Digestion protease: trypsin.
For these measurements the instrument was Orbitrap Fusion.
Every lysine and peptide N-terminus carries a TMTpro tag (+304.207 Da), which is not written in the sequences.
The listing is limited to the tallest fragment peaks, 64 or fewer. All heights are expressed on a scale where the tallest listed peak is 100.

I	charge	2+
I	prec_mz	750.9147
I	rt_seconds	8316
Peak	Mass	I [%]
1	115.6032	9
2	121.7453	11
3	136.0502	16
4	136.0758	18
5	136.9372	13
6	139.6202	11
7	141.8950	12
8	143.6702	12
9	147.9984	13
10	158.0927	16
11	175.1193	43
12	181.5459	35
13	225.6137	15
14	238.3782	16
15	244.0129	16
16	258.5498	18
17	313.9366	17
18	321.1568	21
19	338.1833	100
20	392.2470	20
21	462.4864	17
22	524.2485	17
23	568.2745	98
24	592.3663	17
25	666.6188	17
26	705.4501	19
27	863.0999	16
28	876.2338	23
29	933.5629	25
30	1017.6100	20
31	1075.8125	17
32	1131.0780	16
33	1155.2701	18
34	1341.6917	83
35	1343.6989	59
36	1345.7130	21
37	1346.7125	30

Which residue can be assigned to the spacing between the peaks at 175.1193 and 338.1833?
Difference 163.0640, in line with tyrosine (Y) (residue mass 163.0633).

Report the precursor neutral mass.
The neutral mass is 1499.815 Da, from (m/z − 1.00728) × 2.

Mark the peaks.
175.1193 [y1], 338.1833 [y2], 568.2745 [y4], 392.2470 [b1], 592.3663 [b3], 705.4501 [b4], 933.5629 [b6], 158.0927 [y1-NH3], 321.1568 [y2-NH3], 136.0758 [immonium Y]

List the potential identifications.
SLSLLDTEYR (0.99)

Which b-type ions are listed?
b1, b3, b4 and b6.

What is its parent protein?
Immunoglobulin superfamily member 21 (Igsf21, Q7TNR6), residues 228 to 237.

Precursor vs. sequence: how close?
Calc. m/z 750.9151, error -0.5 ppm.